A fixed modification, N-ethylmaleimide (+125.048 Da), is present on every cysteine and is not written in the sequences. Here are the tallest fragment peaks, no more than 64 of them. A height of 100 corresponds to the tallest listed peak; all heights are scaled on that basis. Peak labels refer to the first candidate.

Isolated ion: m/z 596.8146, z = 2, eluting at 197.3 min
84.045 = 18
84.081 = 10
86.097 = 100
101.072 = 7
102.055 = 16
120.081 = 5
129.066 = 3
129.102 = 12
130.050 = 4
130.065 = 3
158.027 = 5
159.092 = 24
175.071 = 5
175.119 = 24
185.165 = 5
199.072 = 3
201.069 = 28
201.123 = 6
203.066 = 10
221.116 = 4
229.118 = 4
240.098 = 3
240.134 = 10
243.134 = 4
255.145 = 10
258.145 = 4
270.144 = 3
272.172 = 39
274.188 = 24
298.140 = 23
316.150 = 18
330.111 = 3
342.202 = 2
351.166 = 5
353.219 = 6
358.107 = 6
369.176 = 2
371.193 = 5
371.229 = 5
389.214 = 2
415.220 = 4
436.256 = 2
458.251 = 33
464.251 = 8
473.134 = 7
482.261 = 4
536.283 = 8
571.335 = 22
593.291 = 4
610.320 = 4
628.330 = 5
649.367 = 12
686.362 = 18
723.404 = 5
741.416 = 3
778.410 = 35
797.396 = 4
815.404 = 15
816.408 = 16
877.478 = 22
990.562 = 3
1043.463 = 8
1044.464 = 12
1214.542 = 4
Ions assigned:
mz,ion
86.097,Imm-L/I
778.410,y(6)
175.119,y(1)
274.188,y(2)
298.140,b(3)-H2O
877.478,y(7)
316.150,b(3)
84.045,Imm-E-H2O
102.055,Imm-E
649.367,y(5)
203.066,b(2)
536.283,y(4)
201.123,int(SL)
120.081,Imm-F
175.071,a(2)
243.134,int(EL)
229.118,int(VE)
415.220,b(4)
990.562,y(8)
389.214,y(3)
342.202,int(LVE)
Top candidate: DSLVELFDVR (99%)
Mods: none
Monoisotopic mass: 1191.6136 Da
Mass error: +0.9 ppm
Bonds covered: 8 of 9
From protein: LD36341p (Smg5, Q9V414)
Location: 771-780
Species: Drosophila melanogaster
Observed mass: 1191.615 Da
Stretches of unproven order: D1-S2
Another precursor seems to contribute: EKLEQLCEDLWPR, charge 3, m/z 595.29; its peaks: b(2) 258.145, y(2) 272.172, b(3) 371.229, y(3) 458.251, y(4) 571.335, b(5) 628.330, y(5) 686.362, b(6) 741.416, y(6) 815.404, y(7) 1043.463

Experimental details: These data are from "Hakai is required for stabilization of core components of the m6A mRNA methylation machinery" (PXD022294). In terms of species, the sample is from Drosophila melanogaster. Sample conditions: strain: S2R+; material: cells; genotype: control knockdown (lacZ dsRNA). Digestion enzyme: trypsin. Instrument used: Q Exactive Plus. Fragmentation used: HCD.